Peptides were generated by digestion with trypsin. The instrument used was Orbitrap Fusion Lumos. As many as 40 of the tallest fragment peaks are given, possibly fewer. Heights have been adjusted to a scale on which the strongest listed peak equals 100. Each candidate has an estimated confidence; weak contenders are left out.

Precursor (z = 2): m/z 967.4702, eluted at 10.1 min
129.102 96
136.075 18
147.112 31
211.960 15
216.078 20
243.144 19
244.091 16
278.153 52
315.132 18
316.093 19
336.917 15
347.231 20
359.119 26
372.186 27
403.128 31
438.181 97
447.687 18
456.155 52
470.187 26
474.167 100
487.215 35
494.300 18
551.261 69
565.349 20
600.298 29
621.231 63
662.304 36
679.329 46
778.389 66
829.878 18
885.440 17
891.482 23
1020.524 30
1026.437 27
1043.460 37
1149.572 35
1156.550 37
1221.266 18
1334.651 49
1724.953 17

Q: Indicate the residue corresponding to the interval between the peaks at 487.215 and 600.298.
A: Difference 113.083, in line with leucine or isoleucine (L/I) (residue mass 113.084).

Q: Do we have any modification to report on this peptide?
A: Yes, it is modified: carbamidomethylation on C14.

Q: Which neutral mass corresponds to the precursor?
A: Mass (neutral) 1932.926 Da, computed as (m/z − 1.00728) × 2.

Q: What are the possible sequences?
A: KNEDLGQEEIVQLC(+57.02)MK
Probability: 99%

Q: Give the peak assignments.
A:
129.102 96 y1-H2O
136.075 18 n/a
147.112 31 y1
211.960 15 n/a
216.078 20 n/a
243.144 19 b2
244.091 16 internal-NE
278.153 52 y2
315.132 18 internal-GQE
316.093 19 n/a
336.917 15 n/a
347.231 20 n/a
359.119 26 internal-NED
372.186 27 b3
403.128 31 n/a
438.181 97 y3
447.687 18 n/a
456.155 52 n/a
470.187 26 b4-NH3
474.167 100 n/a
487.215 35 b4
494.300 18 n/a
551.261 69 y4
565.349 20 n/a
600.298 29 b5
621.231 63 n/a
662.304 36 y5-NH3
679.329 46 y5
778.389 66 y6
829.878 18 n/a
885.440 17 n/a
891.482 23 y7
1020.524 30 y8
1026.437 27 b9-NH3
1043.460 37 b9
1149.572 35 y9
1156.550 37 b10
1221.266 18 n/a
1334.651 49 y11
1724.953 17 n/a

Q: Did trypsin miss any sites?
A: The enzyme failed to cut after K1, giving a count of 1.

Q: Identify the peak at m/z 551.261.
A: m/z 551.261 is labelled y4, which refers to the last 4 residues (LCMK), charge 1+.

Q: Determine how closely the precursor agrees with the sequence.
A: The m/z should be 967.4715 in theory, so the error is -1.4 ppm.

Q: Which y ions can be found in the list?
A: y1, y2, y3, y4, y5, y6, y7, y8, y9 and y11.